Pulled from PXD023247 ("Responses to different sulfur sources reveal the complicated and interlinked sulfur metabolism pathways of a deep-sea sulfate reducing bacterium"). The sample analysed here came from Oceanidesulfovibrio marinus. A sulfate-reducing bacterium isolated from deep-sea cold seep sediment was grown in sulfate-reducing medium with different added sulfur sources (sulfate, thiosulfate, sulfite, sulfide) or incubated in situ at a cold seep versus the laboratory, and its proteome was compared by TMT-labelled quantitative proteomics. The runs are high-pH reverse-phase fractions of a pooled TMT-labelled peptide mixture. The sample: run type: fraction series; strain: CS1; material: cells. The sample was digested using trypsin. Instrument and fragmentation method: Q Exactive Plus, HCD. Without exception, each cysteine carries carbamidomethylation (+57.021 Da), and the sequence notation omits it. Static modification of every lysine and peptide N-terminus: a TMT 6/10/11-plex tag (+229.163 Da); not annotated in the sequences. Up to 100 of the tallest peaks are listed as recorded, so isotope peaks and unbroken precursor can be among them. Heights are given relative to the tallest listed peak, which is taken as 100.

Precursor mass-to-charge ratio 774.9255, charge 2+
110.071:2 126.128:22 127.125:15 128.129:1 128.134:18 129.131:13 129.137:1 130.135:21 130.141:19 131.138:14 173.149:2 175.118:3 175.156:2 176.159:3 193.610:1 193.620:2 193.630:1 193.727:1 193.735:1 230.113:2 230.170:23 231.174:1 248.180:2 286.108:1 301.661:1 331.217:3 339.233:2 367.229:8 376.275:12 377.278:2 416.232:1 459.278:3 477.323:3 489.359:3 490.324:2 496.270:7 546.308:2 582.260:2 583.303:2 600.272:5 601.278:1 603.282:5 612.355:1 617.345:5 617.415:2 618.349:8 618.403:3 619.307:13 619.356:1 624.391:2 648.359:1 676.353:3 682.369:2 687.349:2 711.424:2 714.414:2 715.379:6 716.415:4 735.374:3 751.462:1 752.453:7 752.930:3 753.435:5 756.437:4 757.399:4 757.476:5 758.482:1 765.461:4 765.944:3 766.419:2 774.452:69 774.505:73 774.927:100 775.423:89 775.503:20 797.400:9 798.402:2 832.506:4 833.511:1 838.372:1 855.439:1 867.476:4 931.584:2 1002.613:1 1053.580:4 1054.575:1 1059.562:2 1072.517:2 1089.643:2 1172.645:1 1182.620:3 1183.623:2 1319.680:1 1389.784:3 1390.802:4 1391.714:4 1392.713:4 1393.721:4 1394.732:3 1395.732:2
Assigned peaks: 110.07 (Imm-H), 126.13 (reporter), 127.13 (reporter), 128.13 (reporter), 128.13 (reporter), 129.13 (reporter), 129.14 (reporter), 130.14 (reporter), 130.14 (reporter), 131.14 (reporter), 230.17 (intact tag), 231.17 (intact tag isotope), 339.23 (a(1)), 367.23 (b(1)), 376.28 (y(1)), 377.28 (y(1) isotope), 477.32 (y(2)), 496.27 (b(2)), 583.30 (b(3)), 624.39 (y(3)), 682.37 (b(4)), 752.45 (y(4)), 766.42 (prec-NH3^2+), 774.93 (prec^2+), 775.42 (prec^2+ isotope), 797.40 (b(5)), 798.40 (b(5) isotope), 867.48 (y(5)), 1053.58 (y(7)), 1054.58 (y(7) isotope), 1072.52 (b(7)), 1182.62 (y(8)), 1183.62 (y(8) isotope)
Interpretation: HESVDQFTK (prob. 0.99)
Modifications: only the fixed ones
Formula: C63[13C]8H111N15[15N]2O21
Calculated monoisotopic mass: 1547.8350 Da
Error: +1.0 ppm
Precursor neutral mass: 1547.836 Da
Residues whose order the peaks leave open: none